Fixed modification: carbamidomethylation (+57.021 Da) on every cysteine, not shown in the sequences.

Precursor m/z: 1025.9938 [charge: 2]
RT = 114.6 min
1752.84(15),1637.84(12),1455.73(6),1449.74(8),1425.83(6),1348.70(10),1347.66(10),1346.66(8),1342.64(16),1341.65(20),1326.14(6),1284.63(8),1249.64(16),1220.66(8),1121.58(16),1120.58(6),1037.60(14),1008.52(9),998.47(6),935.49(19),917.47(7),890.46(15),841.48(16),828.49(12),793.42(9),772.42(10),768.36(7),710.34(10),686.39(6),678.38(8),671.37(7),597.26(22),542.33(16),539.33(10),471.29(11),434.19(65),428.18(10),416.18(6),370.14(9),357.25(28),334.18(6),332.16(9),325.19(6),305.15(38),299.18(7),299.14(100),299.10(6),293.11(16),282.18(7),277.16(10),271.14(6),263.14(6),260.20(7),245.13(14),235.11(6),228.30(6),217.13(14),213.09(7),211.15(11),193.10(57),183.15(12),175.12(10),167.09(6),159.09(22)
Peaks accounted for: Imm-W at 159.09; y2 at 260.20; a2 at 277.16; b2 at 305.15; internal NPL at 325.19; internal YLG at 334.18; y3 at 357.25; b3-H2O at 416.18; b3 at 434.19; y4 at 471.29; y5 at 542.33; b4 at 597.26; y6 at 671.37; b5 at 710.34; y7 at 772.42; y8-H2O at 917.47; y8 at 935.49; y9 at 1121.58; y10 at 1284.63; y11 at 1341.65
Interpretation: (fo)-LYEYLGYWYTEANPLK
Confidence in the match: strong, 85%
Competing matches: anything else [very weak, 15%]
Modifications: formylation on the N-terminus
Calculated monoisotopic mass: 2049.9724 Da
Precursor mass error: +0.3 ppm
Precursor neutral mass: 2049.973 Da

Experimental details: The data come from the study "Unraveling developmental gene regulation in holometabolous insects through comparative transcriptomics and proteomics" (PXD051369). Sample source (organism): Bombyx mori. Sample conditions: material: whole animal; time: egg, freshly laid (white); stage: egg. The digest was prepared with trypsin. Instrument used: Orbitrap Exploris 480. Fragmentation used: HCD.